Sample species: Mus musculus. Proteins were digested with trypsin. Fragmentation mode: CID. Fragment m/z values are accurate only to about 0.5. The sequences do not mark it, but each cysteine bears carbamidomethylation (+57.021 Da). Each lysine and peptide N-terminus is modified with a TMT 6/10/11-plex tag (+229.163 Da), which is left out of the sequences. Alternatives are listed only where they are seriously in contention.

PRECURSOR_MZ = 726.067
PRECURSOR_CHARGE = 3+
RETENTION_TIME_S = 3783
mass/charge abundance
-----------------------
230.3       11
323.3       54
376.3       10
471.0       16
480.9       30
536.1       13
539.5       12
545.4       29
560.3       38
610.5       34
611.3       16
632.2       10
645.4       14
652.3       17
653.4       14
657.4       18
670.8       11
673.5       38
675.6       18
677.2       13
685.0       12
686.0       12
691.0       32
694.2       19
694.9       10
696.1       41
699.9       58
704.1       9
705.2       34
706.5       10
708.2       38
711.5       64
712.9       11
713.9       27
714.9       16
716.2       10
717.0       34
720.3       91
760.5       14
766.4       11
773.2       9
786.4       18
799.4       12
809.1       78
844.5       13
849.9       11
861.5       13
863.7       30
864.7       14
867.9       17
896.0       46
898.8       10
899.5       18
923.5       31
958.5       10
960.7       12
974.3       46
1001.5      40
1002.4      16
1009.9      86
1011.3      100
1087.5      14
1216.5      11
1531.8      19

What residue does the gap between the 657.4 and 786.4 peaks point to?
Measured gap 129.0 versus residue mass 129.0: a match to glutamate (E).

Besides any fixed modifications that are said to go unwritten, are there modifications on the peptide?
No reportable modification.

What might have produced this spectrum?
TTQPETAEEVTDLKR 99%

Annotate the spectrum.
323.3 y3 2+, 471.0 b7-H2O 2+, 480.9 y6 2+, 545.4 y7 2+, 560.3 b3, 645.4 y3 or y9 2+, 657.4 b4, 696.1 y10 2+, 699.9 b11-H2O 2+, 720.3 precursor-H2O 3+, 760.5 y4 or y11 2+, 766.4 b12 2+, 786.4 b5, 809.1 y12 2+, 844.5 y5-NH3, 861.5 y5, 923.5 y14 2+, 958.5 b7, 960.7 y6, 1001.5 b14 2+, 1087.5 b8, 1216.5 b9, 1531.8 b12

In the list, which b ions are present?
b3, b4, b5, b7, b8, b9, b12 and b14.

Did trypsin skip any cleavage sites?
1, after K14.

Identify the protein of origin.
Shootin-1 (Shtn1, Q8K2Q9), residues 393 to 407.

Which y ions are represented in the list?
y3, y5, y6, y7, y10, y12 and y14.